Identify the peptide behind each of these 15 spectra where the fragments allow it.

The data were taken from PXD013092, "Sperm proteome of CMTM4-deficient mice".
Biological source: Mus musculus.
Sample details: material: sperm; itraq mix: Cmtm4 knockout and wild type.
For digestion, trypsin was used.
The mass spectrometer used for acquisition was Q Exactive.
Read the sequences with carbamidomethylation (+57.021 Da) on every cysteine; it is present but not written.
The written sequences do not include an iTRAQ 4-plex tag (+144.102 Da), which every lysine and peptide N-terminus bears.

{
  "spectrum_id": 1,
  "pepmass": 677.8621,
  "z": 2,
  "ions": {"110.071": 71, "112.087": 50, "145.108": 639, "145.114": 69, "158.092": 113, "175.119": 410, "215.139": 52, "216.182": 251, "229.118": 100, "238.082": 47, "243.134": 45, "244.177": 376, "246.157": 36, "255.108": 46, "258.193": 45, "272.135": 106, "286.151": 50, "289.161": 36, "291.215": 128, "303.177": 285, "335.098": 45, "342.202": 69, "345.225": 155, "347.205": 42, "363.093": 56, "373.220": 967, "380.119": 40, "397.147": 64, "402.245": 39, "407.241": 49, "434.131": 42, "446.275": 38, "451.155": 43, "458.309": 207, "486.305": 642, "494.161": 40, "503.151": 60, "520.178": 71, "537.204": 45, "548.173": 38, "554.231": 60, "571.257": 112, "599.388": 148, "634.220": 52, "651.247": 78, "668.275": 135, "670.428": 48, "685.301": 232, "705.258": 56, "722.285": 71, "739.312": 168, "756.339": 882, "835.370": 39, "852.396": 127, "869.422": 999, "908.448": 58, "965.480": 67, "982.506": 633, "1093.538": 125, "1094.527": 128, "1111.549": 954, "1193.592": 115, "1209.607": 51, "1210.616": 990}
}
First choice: VEIIAND(-18.01)QGNR - probable
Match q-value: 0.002
Peaks accounted for: 175.119 [y1+] | 289.161 [y2+] | 571.257 [y5+] | 685.301 [y6+] | 756.339 [y7+] | 869.422 [y8+] | 982.506 [y9+] | 1111.549 [y10+] | 244.177 [b1+] | 373.220 [b2+] | 486.305 [b3+] | 599.388 [b4+] | 670.428 [b5+] | 158.092 [y1-NH3+] | 272.135 [y2-NH3+] | 554.231 [y5-NH3+] | 668.275 [y6-NH3+] | 739.312 [y7-NH3+] | 852.396 [y8-NH3+] | 965.480 [y9-NH3+] | 1093.538 [y10-H2O+] | 1094.527 [y10-NH3+] | 216.182 [a1+] | 345.225 [a2+] | 458.309 [a3+] | 215.139 [EI-CO internal] | 243.134 [EI internal] | 397.147 [ND(-18.01)QG internal] | 112.087 [Imm-R-NH3] | 145.108 [cleaved tag]

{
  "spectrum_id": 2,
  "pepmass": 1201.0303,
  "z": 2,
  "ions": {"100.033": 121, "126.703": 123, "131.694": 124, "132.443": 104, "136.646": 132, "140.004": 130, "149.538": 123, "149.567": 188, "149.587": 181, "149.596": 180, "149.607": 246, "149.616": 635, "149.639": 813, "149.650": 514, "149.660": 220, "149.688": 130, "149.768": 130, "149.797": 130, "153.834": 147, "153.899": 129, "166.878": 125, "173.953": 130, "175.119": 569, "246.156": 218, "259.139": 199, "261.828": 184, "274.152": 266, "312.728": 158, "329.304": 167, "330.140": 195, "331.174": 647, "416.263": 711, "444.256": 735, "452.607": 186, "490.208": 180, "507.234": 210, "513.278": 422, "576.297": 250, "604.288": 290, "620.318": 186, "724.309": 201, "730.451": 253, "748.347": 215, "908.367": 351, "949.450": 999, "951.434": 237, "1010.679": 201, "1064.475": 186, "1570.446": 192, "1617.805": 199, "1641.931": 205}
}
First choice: EGICGSCAMNIN(+0.98)GGNTLACTR - probable
Peaks accounted for: 175.119 [y1+] | 507.234 [y4+] | 620.318 [y5+] | 949.450 [y9+] | 1064.475 [y10+] | 274.152 [b1+] | 331.174 [b2+] | 444.256 [b3+] | 604.288 [b4+] | 748.347 [b6+] | 908.367 [b7+] | 259.139 [y2-NH3+] | 490.208 [y4-NH3+] | 246.156 [a1+] | 416.263 [a3+] | 576.297 [a4+] | 330.140 [GGNT internal]

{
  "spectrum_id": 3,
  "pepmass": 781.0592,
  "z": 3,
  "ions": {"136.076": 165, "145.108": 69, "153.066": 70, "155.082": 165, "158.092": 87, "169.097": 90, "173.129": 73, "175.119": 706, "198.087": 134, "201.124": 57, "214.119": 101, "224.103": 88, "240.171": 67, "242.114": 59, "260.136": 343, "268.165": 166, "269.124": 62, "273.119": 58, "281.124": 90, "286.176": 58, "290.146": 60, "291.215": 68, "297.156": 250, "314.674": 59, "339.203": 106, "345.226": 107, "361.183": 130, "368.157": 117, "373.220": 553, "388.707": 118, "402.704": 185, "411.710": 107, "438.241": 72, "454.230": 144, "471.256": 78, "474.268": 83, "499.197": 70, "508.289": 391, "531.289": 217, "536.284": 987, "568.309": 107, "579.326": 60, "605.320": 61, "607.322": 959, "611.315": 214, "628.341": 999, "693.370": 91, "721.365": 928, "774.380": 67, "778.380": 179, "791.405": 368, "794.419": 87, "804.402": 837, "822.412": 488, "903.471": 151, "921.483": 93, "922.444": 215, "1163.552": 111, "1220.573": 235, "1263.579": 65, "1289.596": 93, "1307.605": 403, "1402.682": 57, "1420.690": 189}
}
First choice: DLYANTVLSGGT(-18.01)TMYPGIADR - outside chance; alternatively DLYANTVLSGGT(-18.01)TMYPGLADR - outside chance; alternatively DLYANTVLSGGTT(-18.01)MYPGIADR - outside chance
Peaks accounted for, taking the likeliest candidate: 175.119 [y1+] | 290.146 [y2+] | 361.183 [y3+] | 474.268 [y4+] | 531.289 [y5+] | 628.341 [y6+] | 314.674 [y6++] | 791.405 [y7+] | 922.444 [y8+] | 1163.552 [y11+] | 1220.573 [y12+] | 1307.605 [y13+] | 1420.690 [y14+] | 260.136 [b1+] | 373.220 [b2+] | 536.284 [b3+] | 607.322 [b4+] | 721.365 [b5+] | 822.412 [b6+] | 921.483 [b7+] | 158.092 [y1-NH3+] | 273.119 [y2-NH3+] | 611.315 [y6-NH3+] | 774.380 [y7-NH3+] | 1289.596 [y13-H2O+] | 804.402 [b6-H2O+] | 903.471 [b7-H2O+] | 345.226 [a2+] | 508.289 [a3+] | 579.326 [a4+] | 693.370 [a5+] | 794.419 [a6+] | 155.082 [PG internal] | 173.129 [TV-CO internal] | 198.087 [GGT(-18.01) internal] | 201.124 [TV internal] | 224.103 [GT(-18.01)T-H2O internal] | 242.114 [GT(-18.01)T internal] | 268.165 [PGI internal] | 339.203 [PGIA internal] | 454.230 [PGIAD internal] | 136.076 [Imm-Y] | 145.108 [cleaved tag]

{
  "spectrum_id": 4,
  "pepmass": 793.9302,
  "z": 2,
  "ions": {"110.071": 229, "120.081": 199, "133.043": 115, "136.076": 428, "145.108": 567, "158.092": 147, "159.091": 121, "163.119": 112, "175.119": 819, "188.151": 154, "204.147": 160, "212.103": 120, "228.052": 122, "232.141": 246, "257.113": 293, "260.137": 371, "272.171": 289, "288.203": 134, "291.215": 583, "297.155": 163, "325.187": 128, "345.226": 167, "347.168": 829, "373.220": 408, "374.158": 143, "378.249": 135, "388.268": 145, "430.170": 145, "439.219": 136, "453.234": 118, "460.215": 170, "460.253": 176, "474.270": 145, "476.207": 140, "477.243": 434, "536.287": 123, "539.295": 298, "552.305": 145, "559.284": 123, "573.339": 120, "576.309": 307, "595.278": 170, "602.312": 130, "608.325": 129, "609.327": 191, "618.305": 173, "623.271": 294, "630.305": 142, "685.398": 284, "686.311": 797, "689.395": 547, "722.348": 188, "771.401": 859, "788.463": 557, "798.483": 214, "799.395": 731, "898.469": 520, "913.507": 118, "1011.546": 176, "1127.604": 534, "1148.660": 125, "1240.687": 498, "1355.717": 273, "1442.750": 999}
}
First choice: SDID(-18.01)EIVLVGGSTR - favoured; alternatively SDIDE(-18.01)IVLVGGSTR - outside chance
Peaks accounted for, taking the likeliest candidate: 175.119 [y1+] | 477.243 [y5+] | 576.309 [y6+] | 689.395 [y7+] | 788.463 [y8+] | 1127.604 [y11+] | 1240.687 [y12+] | 1355.717 [y13+] | 232.141 [b1+] | 347.168 [b2+] | 460.253 [b3+] | 686.311 [b5+] | 799.395 [b6+] | 898.469 [b7+] | 1011.546 [b8+] | 158.092 [y1-NH3+] | 460.215 [y5-NH3+] | 559.284 [y6-NH3+] | 204.147 [a1+] | 771.401 [a6+] | 439.219 [D(-18.01)EIV internal] | 453.234 [ID(-18.01)EI internal] | 145.108 [cleaved tag]

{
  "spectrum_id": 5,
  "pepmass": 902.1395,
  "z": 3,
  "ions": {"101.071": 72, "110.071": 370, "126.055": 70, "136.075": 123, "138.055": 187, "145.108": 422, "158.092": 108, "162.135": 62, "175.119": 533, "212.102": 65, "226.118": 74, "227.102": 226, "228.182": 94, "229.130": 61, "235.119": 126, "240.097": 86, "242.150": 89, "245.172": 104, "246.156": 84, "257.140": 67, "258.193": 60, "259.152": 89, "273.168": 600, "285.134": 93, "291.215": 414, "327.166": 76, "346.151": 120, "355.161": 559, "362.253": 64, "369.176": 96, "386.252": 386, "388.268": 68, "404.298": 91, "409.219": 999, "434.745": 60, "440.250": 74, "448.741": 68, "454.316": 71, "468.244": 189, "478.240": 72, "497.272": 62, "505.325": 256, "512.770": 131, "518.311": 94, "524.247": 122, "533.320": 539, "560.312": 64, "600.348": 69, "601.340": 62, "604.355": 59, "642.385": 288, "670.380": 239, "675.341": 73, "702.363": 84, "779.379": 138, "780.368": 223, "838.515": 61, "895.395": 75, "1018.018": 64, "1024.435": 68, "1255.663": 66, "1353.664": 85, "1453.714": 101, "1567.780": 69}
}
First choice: QLFHPEQLITGKEDAANN(+0.98)YAR - secure
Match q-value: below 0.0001
Peaks accounted for: 175.119 [y1+] | 246.156 [y2+] | 409.219 [y3+] | 524.247 [y4+] | 780.368 [y7+] | 895.395 [y8+] | 1024.435 [y9+] | 1353.664 [y11+] | 1567.780 [y13+] | 1018.018 [y17++] | 273.168 [b1+] | 386.252 [b2+] | 533.320 [b3+] | 670.380 [b4+] | 448.741 [b6++] | 512.770 [b7++] | 158.092 [y1-NH3+] | 229.130 [y2-NH3+] | 560.312 [b8-H2O++] | 245.172 [a1+] | 505.325 [a3+] | 642.385 [a4+] | 227.102 [PE internal] | 235.119 [HP internal] | 242.150 [QL internal] | 257.140 [FH-CO internal] | 285.134 [FH internal] | 355.161 [PEQ internal] | 468.244 [PEQL internal] | 101.071 [Imm-Q] | 110.071 [Imm-H] | 136.075 [Imm-Y] | 145.108 [cleaved tag]

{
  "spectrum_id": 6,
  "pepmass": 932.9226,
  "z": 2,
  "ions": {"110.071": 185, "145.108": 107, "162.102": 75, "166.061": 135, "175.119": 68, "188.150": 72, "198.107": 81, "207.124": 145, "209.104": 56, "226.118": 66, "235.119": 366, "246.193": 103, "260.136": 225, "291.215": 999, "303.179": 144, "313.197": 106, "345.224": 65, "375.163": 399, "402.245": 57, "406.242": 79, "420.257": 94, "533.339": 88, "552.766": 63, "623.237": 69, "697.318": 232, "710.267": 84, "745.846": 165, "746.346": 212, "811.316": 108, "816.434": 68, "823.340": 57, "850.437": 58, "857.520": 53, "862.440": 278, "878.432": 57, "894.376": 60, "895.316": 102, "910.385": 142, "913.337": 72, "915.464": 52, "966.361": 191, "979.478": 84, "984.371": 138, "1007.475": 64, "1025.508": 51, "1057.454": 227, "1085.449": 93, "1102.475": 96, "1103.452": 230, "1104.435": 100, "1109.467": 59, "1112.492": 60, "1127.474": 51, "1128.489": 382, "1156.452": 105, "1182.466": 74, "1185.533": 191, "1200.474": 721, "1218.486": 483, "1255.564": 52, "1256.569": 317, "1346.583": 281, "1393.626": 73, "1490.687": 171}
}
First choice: DDPHACYSTVFDK and a sodium ion in place of a proton (+21.982 Da), position not fixed by the fragments - probable
Peaks accounted for: 291.215 [y1+] | 862.440 [y6+] | 1025.508 [y7+] | 1185.533 [y8+] | 1256.569 [y9+] | 1393.626 [y10+] | 697.318 [y10++] | 1490.687 [y11+] | 745.846 [y11++] | 260.136 [b1+] | 375.163 [b2+] | 110.071 [Imm-H] | 145.108 [cleaved tag] | 746.346 [y11++ isotope]

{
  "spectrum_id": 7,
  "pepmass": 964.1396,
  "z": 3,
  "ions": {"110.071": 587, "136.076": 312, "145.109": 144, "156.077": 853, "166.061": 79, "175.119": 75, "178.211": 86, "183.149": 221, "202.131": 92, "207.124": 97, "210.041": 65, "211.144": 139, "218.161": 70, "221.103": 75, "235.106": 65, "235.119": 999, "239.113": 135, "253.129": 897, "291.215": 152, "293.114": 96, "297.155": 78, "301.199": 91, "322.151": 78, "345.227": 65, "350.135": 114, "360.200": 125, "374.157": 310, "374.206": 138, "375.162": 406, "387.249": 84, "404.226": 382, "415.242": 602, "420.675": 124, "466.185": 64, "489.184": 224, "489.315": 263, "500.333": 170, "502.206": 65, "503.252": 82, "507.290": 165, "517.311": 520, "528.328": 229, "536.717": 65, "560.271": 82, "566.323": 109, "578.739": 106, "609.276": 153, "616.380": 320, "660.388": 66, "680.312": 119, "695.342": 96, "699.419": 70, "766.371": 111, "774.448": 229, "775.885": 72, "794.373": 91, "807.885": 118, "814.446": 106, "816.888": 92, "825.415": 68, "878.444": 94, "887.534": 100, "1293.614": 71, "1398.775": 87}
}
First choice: TTGIVM(+15.99)DSGDGVTHTVPIYEGYALPH - probable
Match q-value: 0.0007
Peaks accounted for: 156.077 [y1+] | 253.129 [y2+] | 404.226 [b3+] | 517.311 [b4+] | 616.380 [b5+] | 878.444 [b7+] | 1293.614 [b12+] | 766.371 [b14++] | 816.888 [b15++] | 235.119 [y2-H2O+] | 699.419 [b6-CH4SO+] | 814.446 [b7-CH4SO+] | 807.885 [b15-H2O++] | 218.161 [a1+] | 489.315 [a4+] | 350.135 [YEG internal] | 374.206 [PIY internal] | 503.252 [PIYE internal] | 560.271 [PIYEG internal] | 110.071 [Imm-H] | 136.076 [Imm-Y] | 145.109 [cleaved tag]

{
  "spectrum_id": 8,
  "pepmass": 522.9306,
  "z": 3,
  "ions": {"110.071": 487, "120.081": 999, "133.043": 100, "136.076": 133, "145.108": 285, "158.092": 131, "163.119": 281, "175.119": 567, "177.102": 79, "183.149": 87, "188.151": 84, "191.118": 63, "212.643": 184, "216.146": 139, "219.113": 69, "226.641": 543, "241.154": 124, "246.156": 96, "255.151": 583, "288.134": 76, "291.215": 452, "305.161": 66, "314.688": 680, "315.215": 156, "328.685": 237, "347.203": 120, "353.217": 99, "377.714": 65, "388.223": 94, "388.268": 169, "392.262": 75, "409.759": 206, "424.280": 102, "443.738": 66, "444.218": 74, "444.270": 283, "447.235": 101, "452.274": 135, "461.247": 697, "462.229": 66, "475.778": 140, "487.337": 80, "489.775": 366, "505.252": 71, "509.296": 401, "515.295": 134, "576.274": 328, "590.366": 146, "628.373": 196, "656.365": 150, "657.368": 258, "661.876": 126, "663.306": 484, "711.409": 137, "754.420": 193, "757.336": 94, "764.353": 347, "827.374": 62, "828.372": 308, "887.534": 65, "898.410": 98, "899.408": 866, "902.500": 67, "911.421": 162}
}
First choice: AVHGFFTSN(+0.98)NATR - probable
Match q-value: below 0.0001
Peaks accounted for: 175.119 [y1+] | 347.203 [y3+] | 461.247 [y4+] | 576.274 [y5+] | 663.306 [y6+] | 764.353 [y7+] | 911.421 [y8+] | 216.146 [b1+] | 315.215 [b2+] | 452.274 [b3+] | 226.641 [b3++] | 509.296 [b4+] | 255.151 [b4++] | 656.365 [b5+] | 328.685 [b5++] | 158.092 [y1-NH3+] | 444.218 [y4-NH3+] | 443.738 [b7-H2O++] | 188.151 [a1+] | 424.280 [a3+] | 628.373 [a5+] | 110.071 [Imm-H] | 120.081 [Imm-F] | 145.108 [cleaved tag]

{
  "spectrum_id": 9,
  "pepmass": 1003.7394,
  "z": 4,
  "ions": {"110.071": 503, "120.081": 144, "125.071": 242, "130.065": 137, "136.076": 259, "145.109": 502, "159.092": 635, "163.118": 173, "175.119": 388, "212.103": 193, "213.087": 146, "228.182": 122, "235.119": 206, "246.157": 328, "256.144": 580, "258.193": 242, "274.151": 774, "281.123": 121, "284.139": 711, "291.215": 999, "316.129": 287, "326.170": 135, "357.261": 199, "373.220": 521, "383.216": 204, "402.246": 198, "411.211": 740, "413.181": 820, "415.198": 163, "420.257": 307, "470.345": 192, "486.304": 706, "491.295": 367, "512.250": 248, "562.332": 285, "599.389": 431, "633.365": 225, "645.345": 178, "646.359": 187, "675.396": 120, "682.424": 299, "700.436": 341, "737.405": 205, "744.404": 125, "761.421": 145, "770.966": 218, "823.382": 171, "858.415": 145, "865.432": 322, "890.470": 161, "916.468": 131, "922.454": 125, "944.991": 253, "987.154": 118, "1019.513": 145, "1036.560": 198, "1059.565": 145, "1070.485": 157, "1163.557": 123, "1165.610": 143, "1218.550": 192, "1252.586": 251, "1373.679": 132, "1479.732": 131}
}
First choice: EHPWEVMPDLYFYRDPEEIEKEEQAAAEK picked at isotope +1 - secure
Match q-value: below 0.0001
Peaks accounted for: 291.215 [y1+] | 420.257 [y2+] | 491.295 [y3+] | 562.332 [y4+] | 633.365 [y5+] | 761.421 [y6+] | 890.470 [y7+] | 1019.513 [y8+] | 646.359 [y9++] | 944.991 [y14++] | 1479.732 [y22++] | 274.151 [b1+] | 411.211 [b2+] | 823.382 [b5+] | 922.454 [b6+] | 402.246 [y2-H2O+] | 744.404 [y6-NH3+] | 246.157 [a1+] | 383.216 [a2+] | 213.087 [PD internal] | 235.119 [HP internal] | 256.144 [PW-CO internal] | 284.139 [PW internal] | 316.129 [WE internal] | 326.170 [PDL internal] | 413.181 [PWE internal] | 415.198 [WEV internal] | 512.250 [PWEV internal] | 110.071 [Imm-H] | 120.081 [Imm-F] | 136.076 [Imm-Y] | 159.092 [Imm-W] | 145.109 [cleaved tag]

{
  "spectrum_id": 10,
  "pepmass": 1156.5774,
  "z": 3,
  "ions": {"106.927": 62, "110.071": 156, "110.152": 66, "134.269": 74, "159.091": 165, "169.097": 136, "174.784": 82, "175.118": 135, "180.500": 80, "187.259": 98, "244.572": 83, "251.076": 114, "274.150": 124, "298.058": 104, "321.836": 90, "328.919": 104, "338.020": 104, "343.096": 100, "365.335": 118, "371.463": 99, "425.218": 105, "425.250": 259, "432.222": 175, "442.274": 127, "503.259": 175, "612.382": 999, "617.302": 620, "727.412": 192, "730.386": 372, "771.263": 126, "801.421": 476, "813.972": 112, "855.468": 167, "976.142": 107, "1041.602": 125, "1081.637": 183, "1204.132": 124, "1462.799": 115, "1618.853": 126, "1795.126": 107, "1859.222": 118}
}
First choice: ETGANLAICQWGFDDEANHLLLQN(+0.98)GLPAVR - probable
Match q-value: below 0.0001
Peaks accounted for: 175.118 [y1+] | 442.274 [y4+] | 612.382 [y6+] | 727.412 [y7+] | 855.468 [y8+] | 1081.637 [y10+] | 274.150 [b1+] | 432.222 [b3+] | 503.259 [b4+] | 617.302 [b5+] | 730.386 [b6+] | 801.421 [b7+] | 425.250 [y4-NH3+] | 169.097 [PA internal] | 110.071 [Imm-H] | 159.091 [Imm-W]

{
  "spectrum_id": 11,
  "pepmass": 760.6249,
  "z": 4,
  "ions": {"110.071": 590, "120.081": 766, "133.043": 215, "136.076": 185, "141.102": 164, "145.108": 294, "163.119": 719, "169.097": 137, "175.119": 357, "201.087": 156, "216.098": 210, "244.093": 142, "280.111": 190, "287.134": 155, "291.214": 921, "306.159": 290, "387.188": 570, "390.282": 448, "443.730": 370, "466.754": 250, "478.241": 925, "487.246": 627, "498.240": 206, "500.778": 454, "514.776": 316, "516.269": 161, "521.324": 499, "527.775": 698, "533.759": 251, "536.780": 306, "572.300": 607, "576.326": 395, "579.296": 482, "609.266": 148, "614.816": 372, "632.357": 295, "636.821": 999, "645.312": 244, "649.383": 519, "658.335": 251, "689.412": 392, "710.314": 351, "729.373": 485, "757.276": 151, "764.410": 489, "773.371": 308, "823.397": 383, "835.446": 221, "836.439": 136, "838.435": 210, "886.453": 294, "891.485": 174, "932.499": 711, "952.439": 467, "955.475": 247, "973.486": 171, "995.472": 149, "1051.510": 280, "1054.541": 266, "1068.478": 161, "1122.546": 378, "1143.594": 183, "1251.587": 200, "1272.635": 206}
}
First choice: AYHEQLSVAEITNACFEPAN(+0.98)QMVK - secure
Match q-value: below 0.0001
Peaks accounted for: 291.214 [y1+] | 390.282 [y2+] | 521.324 [y3+] | 649.383 [y4+] | 764.410 [y5+] | 835.446 [y6+] | 932.499 [y7+] | 466.754 [y7++] | 516.269 [b3+] | 645.312 [b4+] | 773.371 [b5+] | 387.188 [b5++] | 886.453 [b6+] | 443.730 [b6++] | 973.486 [b7+] | 487.246 [b7++] | 536.780 [b8++] | 1143.594 [b9+] | 572.300 [b9++] | 1272.635 [b10+] | 636.821 [b10++] | 632.357 [y4-NH3+] | 955.475 [b7-H2O+] | 478.241 [b7-H2O++] | 1054.541 [b8-H2O+] | 527.775 [b8-H2O++] | 141.102 [PA-CO internal] | 169.097 [PA internal] | 201.087 [AE internal] | 216.098 [TN internal] | 244.093 [N(+0.98)Q internal] | 287.134 [TNA internal] | 110.071 [Imm-H] | 120.081 [Imm-F] | 133.043 [Imm-C(cam)] | 136.076 [Imm-Y] | 145.108 [cleaved tag]

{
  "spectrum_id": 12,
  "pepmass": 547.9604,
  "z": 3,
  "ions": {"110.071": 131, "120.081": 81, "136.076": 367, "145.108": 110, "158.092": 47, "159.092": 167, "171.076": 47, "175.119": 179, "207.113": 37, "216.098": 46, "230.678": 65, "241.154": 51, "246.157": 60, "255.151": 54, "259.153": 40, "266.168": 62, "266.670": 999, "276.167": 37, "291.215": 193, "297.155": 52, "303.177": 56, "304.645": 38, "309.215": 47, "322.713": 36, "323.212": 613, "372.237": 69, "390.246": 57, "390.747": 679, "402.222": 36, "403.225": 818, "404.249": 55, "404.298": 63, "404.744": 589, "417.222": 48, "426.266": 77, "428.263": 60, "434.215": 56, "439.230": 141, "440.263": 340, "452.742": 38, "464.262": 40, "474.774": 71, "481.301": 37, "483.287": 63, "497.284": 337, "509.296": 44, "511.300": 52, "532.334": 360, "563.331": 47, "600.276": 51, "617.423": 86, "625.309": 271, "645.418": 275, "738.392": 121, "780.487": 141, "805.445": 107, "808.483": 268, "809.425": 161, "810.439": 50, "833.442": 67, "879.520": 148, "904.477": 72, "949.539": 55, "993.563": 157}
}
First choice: NLHGD(-18.01)GIALWYTR - probable
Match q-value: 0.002
Peaks accounted for: 175.119 [y1+] | 276.167 [y2+] | 439.230 [y3+] | 625.309 [y4+] | 738.392 [y5+] | 809.425 [y6+] | 259.153 [b1+] | 372.237 [b2+] | 509.296 [b3+] | 255.151 [b3++] | 833.442 [b7+] | 417.222 [b7++] | 904.477 [b8+] | 452.742 [b8++] | 158.092 [y1-NH3+] | 304.645 [y4-NH3++] | 481.301 [a3+] | 805.445 [a7+] | 110.071 [Imm-H] | 136.076 [Imm-Y] | 159.092 [Imm-W] | 145.108 [cleaved tag]

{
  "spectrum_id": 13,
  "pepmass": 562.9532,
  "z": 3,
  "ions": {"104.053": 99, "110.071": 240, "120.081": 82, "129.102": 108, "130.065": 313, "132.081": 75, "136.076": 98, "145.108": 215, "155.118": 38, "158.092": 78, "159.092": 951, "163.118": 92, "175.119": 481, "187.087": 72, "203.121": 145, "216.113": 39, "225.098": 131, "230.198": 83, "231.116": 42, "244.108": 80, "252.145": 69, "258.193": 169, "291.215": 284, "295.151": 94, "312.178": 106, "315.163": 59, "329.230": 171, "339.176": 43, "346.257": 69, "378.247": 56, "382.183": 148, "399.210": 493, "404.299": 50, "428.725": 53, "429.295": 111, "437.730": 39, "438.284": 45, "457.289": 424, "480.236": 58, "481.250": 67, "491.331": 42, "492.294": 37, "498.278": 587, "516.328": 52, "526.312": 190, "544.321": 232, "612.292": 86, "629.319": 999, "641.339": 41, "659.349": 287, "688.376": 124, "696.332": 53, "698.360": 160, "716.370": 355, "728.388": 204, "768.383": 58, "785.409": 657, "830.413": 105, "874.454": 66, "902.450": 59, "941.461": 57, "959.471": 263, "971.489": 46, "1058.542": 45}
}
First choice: LAQSN(+0.98)GWGVMVSHR - secure
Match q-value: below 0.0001
Peaks accounted for: 175.119 [y1+] | 312.178 [y2+] | 399.210 [y3+] | 498.278 [y4+] | 629.319 [y5+] | 315.163 [y5++] | 728.388 [y6+] | 785.409 [y7+] | 971.489 [y8+] | 258.193 [b1+] | 329.230 [b2+] | 457.289 [b3+] | 544.321 [b4+] | 659.349 [b5+] | 716.370 [b6+] | 902.450 [b7+] | 959.471 [b8+] | 1058.542 [b9+] | 158.092 [y1-NH3+] | 295.151 [y2-NH3+] | 382.183 [y3-NH3+] | 481.250 [y4-NH3+] | 612.292 [y5-NH3+] | 768.383 [y7-NH3+] | 526.312 [b4-H2O+] | 641.339 [b5-H2O+] | 698.360 [b6-H2O+] | 941.461 [b8-H2O+] | 230.198 [a1+] | 429.295 [a3+] | 516.328 [a4+] | 688.376 [a6+] | 874.454 [a7+] | 203.121 [VM-CO internal] | 216.113 [GW-CO internal] | 225.098 [SH internal] | 231.116 [VM internal] | 244.108 [GW internal] | 104.053 [Imm-M] | 110.071 [Imm-H] | 159.092 [Imm-W] | 145.108 [cleaved tag]

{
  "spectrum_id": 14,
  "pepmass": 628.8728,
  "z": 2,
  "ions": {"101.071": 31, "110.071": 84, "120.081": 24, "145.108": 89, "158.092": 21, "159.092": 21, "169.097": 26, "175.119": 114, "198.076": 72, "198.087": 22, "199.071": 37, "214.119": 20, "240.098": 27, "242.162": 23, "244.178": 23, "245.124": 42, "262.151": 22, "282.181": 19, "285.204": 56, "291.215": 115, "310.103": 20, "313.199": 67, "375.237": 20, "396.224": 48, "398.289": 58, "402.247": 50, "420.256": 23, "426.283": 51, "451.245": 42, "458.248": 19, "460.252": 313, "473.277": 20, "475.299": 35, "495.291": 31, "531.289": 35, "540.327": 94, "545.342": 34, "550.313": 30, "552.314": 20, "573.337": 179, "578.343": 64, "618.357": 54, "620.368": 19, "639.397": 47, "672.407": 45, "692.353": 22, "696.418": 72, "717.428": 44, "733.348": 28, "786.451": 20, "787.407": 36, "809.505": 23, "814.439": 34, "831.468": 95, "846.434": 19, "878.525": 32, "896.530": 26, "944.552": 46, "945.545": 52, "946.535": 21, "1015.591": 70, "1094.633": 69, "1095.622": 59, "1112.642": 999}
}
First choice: PAINVGLSVSR - secure
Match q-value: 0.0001
Peaks accounted for: 175.119 [y1+] | 262.151 [y2+] | 618.357 [y6+] | 717.428 [y7+] | 831.468 [y8+] | 944.552 [y9+] | 1015.591 [y10+] | 242.162 [b1+] | 313.199 [b2+] | 426.283 [b3+] | 540.327 [b4+] | 639.397 [b5+] | 696.418 [b6+] | 809.505 [b7+] | 896.530 [b8+] | 158.092 [y1-NH3+] | 245.124 [y2-NH3+] | 814.439 [y8-NH3+] | 878.525 [b8-H2O+] | 285.204 [a2+] | 398.289 [a3+] | 620.368 [p-NH3++] | 145.108 [cleaved tag]

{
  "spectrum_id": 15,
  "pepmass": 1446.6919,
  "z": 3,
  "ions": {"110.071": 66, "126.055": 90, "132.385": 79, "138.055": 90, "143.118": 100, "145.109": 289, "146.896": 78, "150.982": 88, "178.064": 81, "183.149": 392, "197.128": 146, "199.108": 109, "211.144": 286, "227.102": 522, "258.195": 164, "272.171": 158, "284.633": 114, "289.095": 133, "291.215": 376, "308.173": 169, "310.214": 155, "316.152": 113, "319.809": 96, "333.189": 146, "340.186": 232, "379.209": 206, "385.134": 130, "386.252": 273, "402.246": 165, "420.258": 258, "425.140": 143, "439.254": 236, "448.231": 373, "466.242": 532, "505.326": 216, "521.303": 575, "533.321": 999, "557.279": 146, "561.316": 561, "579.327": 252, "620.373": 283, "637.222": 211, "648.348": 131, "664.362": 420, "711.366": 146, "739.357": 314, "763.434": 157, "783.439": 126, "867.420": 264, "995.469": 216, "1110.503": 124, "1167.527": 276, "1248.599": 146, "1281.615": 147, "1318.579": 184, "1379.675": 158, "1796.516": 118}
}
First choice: YASICQQN(+0.98)GIVPIVEPEILPDGDHDLSCCQYVTEK picked at isotope +1 - probable
Peaks accounted for: 291.215 [y1+] | 420.258 [y2+] | 521.303 [y3+] | 620.373 [y4+] | 783.439 [y5+] | 1318.579 [y9+] | 308.173 [b1+] | 379.209 [b2+] | 466.242 [b3+] | 579.327 [b4+] | 739.357 [b5+] | 867.420 [b6+] | 995.469 [b7+] | 1110.503 [b8+] | 1167.527 [b9+] | 1379.675 [b11+] | 402.246 [y2-H2O+] | 448.231 [b3-H2O+] | 561.316 [b4-H2O+] | 711.366 [a5+] | 183.149 [PI-CO internal] | 197.128 [VP internal] | 199.108 [EP-CO internal] | 211.144 [PI internal] | 227.102 [EP internal] | 289.095 [CQ internal] | 310.214 [IVP internal] | 316.152 [DLS internal] | 340.186 [PEI internal] | 385.134 [PDGD internal] | 425.140 [DGDH internal] | 439.254 [PIVE internal] | 637.222 [PDGDHD internal] | 110.071 [Imm-H] | 145.109 [cleaved tag]